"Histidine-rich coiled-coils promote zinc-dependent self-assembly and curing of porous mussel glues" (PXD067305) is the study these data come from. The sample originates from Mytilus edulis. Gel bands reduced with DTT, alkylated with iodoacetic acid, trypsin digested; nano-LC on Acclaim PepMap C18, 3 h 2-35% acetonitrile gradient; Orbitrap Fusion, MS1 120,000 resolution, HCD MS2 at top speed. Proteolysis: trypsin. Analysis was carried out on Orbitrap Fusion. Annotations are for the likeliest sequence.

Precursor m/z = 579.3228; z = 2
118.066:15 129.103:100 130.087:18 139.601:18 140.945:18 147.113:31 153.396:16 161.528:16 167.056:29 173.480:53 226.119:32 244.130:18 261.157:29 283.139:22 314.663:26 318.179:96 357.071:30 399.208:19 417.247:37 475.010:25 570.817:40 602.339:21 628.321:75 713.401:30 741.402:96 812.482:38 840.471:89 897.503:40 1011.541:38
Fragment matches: y1 = 147.113 | y2 = 261.157 | y3 = 318.179 | y4 = 417.247 | b6 = 628.321 | b6++ = 314.663 | b7 = 741.402 | b8 = 840.471 | b9 = 897.503 | b10 = 1011.541 | y1-H2O = 129.103 | y1-NH3 = 130.087 | y2-NH3 = 244.130 | a8 = 812.482 | precursor-NH3++ = 570.817
Likeliest peptide: RSNQAALVGNK
Estimated probability: 0.99
Chemical formula: C47H84N18O16 | Precursor mass error: -0.2 ppm | Share of listed intensity explained: 69% | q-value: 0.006 | Observed mass: 1156.631 Da | Order taken from the database: R1-A6